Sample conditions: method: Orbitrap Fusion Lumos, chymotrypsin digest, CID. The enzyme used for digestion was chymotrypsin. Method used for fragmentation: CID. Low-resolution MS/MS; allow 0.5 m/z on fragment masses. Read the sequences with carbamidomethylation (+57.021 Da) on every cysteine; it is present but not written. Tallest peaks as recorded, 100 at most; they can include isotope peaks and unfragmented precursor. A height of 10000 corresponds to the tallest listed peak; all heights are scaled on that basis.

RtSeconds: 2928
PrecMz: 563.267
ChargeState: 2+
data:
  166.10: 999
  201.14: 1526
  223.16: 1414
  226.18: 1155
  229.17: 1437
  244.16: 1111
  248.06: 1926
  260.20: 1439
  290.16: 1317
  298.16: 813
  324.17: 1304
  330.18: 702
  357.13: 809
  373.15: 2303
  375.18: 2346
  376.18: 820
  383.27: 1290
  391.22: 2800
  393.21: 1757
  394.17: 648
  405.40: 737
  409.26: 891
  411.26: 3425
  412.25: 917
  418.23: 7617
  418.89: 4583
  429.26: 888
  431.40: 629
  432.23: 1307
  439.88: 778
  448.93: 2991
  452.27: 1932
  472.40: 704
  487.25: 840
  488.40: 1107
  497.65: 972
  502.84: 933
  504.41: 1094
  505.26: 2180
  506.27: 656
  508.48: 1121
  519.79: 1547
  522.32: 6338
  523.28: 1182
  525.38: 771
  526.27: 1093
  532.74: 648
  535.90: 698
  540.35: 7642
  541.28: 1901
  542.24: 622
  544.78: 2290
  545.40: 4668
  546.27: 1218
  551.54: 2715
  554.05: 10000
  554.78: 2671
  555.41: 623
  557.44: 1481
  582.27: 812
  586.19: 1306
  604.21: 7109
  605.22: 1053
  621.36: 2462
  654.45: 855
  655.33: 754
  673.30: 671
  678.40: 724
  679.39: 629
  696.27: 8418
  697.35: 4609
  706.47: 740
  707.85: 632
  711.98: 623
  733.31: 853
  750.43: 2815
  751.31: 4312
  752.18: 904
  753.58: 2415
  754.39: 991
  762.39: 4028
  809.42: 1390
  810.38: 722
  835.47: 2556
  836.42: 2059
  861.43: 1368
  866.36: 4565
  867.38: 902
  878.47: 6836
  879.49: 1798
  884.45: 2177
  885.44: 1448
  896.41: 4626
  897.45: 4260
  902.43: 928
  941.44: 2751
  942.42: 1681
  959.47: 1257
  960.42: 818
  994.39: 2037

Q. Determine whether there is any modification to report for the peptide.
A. No, nothing to report.

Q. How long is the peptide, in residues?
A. The peptide is 9 residues long.

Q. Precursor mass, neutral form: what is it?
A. 1124.519 Da = 2 × (m/z − 1.00728).

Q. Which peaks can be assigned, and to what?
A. 260.20 y2 +KL, 375.18 y3 +D, 522.32 y4 +F, 621.36 y5 +V, 750.43 y6 +E, 878.47 y7 +Q, 439.88 y7^2, 519.79 y8^2 +C, 248.06 b2 +SC, 376.18 b3 +Q, 604.21 b5 +EV, 751.31 b6 +F, 866.36 b7 +D, 994.39 b8 +K, 861.43 y7-NH3, 487.25 b4-H2O, 586.19 b5-H2O, 733.31 b6-H2O, 505.26 b4 or y4-NH3, 554.05 prec-H2O^2, 523.28 y4 iso1, 605.22 b5 iso1, 752.18 b6 iso1, 867.38 b7 iso1, 879.49 y7 iso1

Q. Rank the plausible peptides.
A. SCQEVFDKL [high, 99%]